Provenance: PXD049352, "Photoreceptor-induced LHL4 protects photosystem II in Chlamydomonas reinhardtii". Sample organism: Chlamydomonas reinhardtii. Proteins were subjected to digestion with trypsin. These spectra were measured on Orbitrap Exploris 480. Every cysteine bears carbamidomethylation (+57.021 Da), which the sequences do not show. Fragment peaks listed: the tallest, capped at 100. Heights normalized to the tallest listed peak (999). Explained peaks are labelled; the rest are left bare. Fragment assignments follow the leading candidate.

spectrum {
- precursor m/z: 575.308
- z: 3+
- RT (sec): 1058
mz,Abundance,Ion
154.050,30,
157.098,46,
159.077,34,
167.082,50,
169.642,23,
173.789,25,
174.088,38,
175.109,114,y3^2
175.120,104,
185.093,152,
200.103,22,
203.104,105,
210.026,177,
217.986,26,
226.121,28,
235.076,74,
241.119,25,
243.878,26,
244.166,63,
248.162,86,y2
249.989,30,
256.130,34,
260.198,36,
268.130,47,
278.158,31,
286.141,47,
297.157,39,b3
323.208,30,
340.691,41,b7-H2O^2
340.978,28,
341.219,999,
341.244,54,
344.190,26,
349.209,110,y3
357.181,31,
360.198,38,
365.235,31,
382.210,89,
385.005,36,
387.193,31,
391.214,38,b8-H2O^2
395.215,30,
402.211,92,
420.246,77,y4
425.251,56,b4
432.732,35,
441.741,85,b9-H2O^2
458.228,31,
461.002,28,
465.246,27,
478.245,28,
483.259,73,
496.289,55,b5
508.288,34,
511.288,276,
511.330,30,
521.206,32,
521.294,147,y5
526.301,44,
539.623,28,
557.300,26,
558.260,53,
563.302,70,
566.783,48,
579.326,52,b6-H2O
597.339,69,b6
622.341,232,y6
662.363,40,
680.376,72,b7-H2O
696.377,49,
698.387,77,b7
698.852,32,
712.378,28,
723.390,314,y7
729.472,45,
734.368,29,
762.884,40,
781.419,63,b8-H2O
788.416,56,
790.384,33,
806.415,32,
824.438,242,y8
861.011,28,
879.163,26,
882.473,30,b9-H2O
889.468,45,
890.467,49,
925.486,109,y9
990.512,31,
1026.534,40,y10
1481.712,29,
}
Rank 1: AD[Dehydrated]KKATTTTTTTTATTK, speculative
Neutral mass: 1722.902 Da